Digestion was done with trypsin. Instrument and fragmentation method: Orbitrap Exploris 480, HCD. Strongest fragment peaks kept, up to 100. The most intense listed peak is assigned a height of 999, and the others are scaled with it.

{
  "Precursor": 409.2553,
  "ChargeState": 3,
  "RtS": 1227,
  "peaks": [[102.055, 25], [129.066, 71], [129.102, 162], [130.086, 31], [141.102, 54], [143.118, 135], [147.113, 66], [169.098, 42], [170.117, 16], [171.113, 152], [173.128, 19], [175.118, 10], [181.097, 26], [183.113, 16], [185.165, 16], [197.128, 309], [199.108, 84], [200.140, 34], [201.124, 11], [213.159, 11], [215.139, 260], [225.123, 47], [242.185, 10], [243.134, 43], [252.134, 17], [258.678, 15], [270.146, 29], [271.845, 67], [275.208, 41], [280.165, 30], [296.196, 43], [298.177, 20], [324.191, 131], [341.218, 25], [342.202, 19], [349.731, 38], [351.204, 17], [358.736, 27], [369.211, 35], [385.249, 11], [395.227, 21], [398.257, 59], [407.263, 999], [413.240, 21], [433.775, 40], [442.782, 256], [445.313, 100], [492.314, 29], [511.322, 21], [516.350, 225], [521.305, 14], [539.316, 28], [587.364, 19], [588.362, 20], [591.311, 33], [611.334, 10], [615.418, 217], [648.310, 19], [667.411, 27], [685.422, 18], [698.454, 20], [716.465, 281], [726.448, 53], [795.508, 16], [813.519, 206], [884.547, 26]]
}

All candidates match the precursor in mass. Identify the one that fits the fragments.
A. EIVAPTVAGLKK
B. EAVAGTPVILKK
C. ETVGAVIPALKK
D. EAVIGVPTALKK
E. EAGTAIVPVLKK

Result: A, EIVAPTVAGLKK.

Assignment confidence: 0.99
Fragment ions: 147.113 is y1; 275.208 is y2; 445.313 is y4; 516.350 is y5; 258.678 is y5++; 615.418 is y6; 716.465 is y7; 358.736 is y7++; 813.519 is y8; 407.263 is y8++; 884.547 is y9; 442.782 is y9++; 492.314 is y10++; 243.134 is b2; 342.202 is b3; 413.240 is b4; 611.334 is b6; 129.102 is y1-H2O; 130.086 is y1-NH3; 698.454 is y7-H2O; 349.731 is y7-H2O++; 795.508 is y8-H2O; 398.257 is y8-H2O++; 433.775 is y9-H2O++; 225.123 is b2-H2O; 324.191 is b3-H2O; 395.227 is b4-H2O; 102.055 is a1; 215.139 is a2; 129.066 is internal AG; 141.102 is internal AP-CO; 143.118 is internal VA-CO; 169.098 is internal AP; 171.113 is internal VA; 173.128 is internal TV-CO; 181.097 is internal PT-H2O; 183.113 is internal TV-H2O; 185.165 is internal IV-CO; 199.108 is internal PT; 201.124 is internal TV; 213.159 is internal IV; 242.185 is internal LK; 252.134 is internal APT-H2O; 270.146 is internal APT; 280.165 is internal PTV-H2O; 298.177 is internal PTV; 341.218 is internal VAGL; 369.211 is internal VAPT; 539.316 is internal PTVAGL